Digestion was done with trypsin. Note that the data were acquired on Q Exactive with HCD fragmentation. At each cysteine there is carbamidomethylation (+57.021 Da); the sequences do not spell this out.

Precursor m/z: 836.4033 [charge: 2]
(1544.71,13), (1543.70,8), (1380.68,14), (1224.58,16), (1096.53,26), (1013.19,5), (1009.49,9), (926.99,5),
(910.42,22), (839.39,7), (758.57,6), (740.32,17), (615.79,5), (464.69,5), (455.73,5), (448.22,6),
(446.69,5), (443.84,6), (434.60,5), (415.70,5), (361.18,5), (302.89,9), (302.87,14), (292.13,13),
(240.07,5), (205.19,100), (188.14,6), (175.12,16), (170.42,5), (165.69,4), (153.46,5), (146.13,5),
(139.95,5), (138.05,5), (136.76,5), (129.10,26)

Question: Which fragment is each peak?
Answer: 1096.53 y10, 910.42 y8, 740.32 y6, 175.12 y1, 1224.58 y11, 1380.68 y13, 1544.71 y14 13C, 292.13 b2, 1009.49 y9, 1543.70 y14, 839.39 y7, 448.22 b4, 361.18 y3

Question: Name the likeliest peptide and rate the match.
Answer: KM(diox)GVQSVAVYSEADR [high, 90%]

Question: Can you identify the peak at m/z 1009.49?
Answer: m/z 1009.49 is identified as y9, representing the last 9 residues (VAVYSEADR), charge 1+.

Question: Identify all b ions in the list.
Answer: b2 and b4.

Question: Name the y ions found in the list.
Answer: y1, y3, y6, y7, y8, y9, y10, y11, y13 and y14.

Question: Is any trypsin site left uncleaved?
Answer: The sequence shows 1: after K1.